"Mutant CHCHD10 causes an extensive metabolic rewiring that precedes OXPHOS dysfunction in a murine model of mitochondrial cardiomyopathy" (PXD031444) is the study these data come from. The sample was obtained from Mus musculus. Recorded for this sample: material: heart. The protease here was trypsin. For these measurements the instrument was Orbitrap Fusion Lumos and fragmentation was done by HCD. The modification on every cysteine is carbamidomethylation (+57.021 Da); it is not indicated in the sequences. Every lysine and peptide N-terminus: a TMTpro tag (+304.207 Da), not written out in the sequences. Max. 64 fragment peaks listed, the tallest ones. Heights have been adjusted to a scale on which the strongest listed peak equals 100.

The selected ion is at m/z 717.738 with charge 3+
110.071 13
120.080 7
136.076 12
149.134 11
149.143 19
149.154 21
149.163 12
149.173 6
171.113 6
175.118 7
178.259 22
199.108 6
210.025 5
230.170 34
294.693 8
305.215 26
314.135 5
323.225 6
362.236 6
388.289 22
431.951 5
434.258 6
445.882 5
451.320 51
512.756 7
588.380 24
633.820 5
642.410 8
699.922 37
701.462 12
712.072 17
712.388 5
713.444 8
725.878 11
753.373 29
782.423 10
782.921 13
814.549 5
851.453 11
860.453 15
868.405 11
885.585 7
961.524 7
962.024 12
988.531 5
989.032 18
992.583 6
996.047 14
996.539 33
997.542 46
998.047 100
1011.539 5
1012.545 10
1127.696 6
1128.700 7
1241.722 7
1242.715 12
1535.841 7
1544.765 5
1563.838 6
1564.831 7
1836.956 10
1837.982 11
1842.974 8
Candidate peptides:
  GFEDDRIEALLHK (high)
Bond coverage: 9 of 12
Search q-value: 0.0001
From protein: Presequence protease, mitochondrial (Pitrm1, Q8K411)
Organism: Mus musculus
Marked peaks: y1 (451.320), y9^2 (699.922), b4 (753.373), tag ion (305.215), y2 (588.380), prec-NH3^3 (712.072), b11^2 isotope (782.921), Imm-H (110.071), y3 (701.462), b5 (868.405), b10^2 (725.878), b11^2 (782.423), y2^2 (294.693), y8^2 (642.410), b11 isotope (1564.831), y5 (885.585), y7 isotope (1128.700), Imm-F (120.080), b6^2 (512.756), a11 (1535.841), b1 (362.236), y7 (1127.696), b11 (1563.838), y4 (814.549), b8^2 (633.820)